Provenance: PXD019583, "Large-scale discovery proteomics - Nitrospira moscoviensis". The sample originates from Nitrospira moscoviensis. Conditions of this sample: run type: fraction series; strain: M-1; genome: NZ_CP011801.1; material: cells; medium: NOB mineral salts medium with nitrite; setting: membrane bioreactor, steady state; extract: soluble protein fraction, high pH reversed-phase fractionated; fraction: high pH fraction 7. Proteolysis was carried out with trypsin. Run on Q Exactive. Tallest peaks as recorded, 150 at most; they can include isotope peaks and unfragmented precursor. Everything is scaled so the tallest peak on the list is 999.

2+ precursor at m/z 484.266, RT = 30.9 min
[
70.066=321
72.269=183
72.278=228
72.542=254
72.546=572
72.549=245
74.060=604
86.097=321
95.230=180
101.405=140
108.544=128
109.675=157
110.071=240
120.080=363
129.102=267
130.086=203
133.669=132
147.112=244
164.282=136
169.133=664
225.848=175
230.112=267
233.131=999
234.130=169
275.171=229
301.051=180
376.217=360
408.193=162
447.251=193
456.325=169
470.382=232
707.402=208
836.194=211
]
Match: M(+15.99)IFLATQK
Estimated confidence: almost certain, 99%
Mods: oxidation on M1
Chemical formula: C44H74N10O12S
Monoisotopic mass: 966.5208 Da
Share of listed intensity explained: 45%
Bond coverage: 6 of 7
From protein: Lon protease (lon, A0A0K2GGH6)
Protein positions: 59-66
Taxon: Nitrospira moscoviensis
Order not fixed by the main ion series: M1-I2
Annotated peaks: 233.131 [a_2]; 74.060 [immonium T]; 120.080 [immonium F]; 376.217 [y_3]; 86.097 [immonium L/I]; 129.102 [y_1-H2O]; 147.112 [y_1]; 275.171 [y_2]; 707.402 [y_6]; 130.086 [y_1-NH3]; 447.251 [y_4]; 408.193 [b_3]